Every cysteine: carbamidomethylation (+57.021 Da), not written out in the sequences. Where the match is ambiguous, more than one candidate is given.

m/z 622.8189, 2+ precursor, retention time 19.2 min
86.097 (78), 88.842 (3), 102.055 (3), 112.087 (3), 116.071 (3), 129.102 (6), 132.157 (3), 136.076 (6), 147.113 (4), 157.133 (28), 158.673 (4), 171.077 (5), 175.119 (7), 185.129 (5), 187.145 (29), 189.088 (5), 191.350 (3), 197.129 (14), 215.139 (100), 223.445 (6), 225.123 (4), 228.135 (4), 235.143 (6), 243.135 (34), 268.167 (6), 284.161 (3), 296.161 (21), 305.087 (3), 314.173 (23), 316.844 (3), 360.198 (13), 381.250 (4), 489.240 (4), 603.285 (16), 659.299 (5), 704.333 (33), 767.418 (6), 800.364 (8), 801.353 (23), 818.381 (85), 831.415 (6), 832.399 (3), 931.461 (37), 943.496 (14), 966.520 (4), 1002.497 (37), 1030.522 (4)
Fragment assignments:
* 175.12 = y1
* 360.20 = y3
* 489.24 = y4
* 603.29 = y5
* 704.33 = y6
* 818.38 = y7
* 931.46 = y8
* 1002.50 = y9
* 243.14 = b2
* 314.17 = b3
* 800.36 = y7-H2O
* 801.35 = y7-NH3
* 225.12 = b2-H2O
* 296.16 = b3-H2O
* 102.06 = a1
* 215.14 = a2
* 157.13 = internal IA-CO
* 185.13 = internal IA
* 228.14 = internal IN
* 86.10 = L/I immonium
* 112.09 = R-NH3 immonium
Putative peptide: EIAINTNEANR
Chance of being right: 99%
PTMs: none
Molecular formula: C50H85N17O20
Monoisotopic mass: 1243.6157 Da
Error: +6.1 ppm
Matched intensity: 78%
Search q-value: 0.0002
Organism: Sordaria macrospora
Precursor neutral mass: 1243.623 Da

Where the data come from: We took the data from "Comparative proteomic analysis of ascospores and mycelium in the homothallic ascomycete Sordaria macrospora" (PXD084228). Organism: Sordaria macrospora. Sample conditions: genotype: wild type; medium: SWG medium. The sample was digested using trypsin. MS instrument: Q Exactive HF | fragmentation: HCD.